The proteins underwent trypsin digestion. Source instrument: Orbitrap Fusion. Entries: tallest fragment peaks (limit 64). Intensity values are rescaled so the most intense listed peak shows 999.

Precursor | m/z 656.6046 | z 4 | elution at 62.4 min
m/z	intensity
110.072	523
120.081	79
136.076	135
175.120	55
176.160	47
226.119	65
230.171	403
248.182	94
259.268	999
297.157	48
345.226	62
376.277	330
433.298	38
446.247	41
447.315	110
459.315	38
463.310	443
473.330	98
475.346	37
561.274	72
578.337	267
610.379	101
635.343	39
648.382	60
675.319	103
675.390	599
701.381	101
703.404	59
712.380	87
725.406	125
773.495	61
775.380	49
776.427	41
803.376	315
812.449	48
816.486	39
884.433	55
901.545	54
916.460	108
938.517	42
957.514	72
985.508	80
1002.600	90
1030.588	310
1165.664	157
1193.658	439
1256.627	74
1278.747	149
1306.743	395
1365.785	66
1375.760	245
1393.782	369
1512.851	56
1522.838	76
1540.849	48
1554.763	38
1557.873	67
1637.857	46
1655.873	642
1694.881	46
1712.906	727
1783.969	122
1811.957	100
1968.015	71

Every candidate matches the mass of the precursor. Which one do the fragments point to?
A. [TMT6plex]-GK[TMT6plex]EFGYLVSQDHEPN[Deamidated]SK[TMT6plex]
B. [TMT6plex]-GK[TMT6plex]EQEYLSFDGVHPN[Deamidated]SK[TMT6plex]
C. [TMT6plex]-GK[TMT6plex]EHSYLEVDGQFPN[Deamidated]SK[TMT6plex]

[TMT6plex]-GK[TMT6plex]EQEYLSFDGVHPN[Deamidated]SK[TMT6plex], labeled B.

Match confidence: 0.99
Ion assignments: 376.277 = y1 | 463.310 = y2 | 578.337 = y3 | 675.390 = y4 | 812.449 = y5 | 773.495 = b3 | 901.545 = b4 | 1030.588 = b5 | 1193.658 = b6 | 1306.743 = b7 | 1393.782 = b8 | 1540.849 = b9 | 1655.873 = b10 | 1712.906 = b11 | 1811.957 = b12 | 1375.760 = b8-H2O | 1522.838 = b9-H2O | 1637.857 = b10-H2O | 1694.881 = b11-H2O | 1002.600 = a5 | 1165.664 = a6 | 1278.747 = a7 | 1365.785 = a8 | 1512.851 = a9 | 1783.969 = a12 | 110.072 = imm H | 120.081 = imm F | 136.076 = imm Y | 230.171 = whole tag